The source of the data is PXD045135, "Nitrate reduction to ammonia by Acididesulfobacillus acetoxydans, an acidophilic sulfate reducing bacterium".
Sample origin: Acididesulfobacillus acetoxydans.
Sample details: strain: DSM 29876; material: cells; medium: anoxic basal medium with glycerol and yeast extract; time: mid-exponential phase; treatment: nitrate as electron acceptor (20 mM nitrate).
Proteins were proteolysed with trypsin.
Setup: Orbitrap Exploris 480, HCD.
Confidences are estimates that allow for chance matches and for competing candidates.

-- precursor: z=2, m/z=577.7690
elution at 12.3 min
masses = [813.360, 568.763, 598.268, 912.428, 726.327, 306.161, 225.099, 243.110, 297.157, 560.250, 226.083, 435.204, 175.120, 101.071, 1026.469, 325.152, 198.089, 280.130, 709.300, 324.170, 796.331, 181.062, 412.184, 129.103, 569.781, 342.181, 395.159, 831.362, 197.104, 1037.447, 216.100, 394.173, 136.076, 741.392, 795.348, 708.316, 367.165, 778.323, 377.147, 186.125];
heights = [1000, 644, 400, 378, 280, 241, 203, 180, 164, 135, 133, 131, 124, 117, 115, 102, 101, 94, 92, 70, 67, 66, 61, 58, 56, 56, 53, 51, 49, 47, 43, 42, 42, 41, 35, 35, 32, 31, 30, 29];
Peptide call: QNVSQYEMR
Probability correct: 99%
PTMs: none
Molecular formula: C47H75N15O17S
Theoretical neutral mass: 1153.5186 Da
Mass error: +4.2 ppm
Cleavages seen: 8 of 8
Stretches of unproven order: none
Ion assignments:
101.071,a1
136.076,Imm-Y
175.120,y1
198.089,int SQ-H2O
216.100,int SQ
225.099,b2-H2O
226.083,b2-NH3
243.110,b2
306.161,y2
324.170,b3-H2O
325.152,b3-NH3
342.181,b3
412.184,b4-NH3
435.204,y3
568.763,parent-H2O++
598.268,y4
708.316,y5-H2O
709.300,y5-NH3
726.327,y5
795.348,y6-H2O
796.331,y6-NH3
813.360,y6
831.362,b7-H2O
912.428,y7
1026.469,y8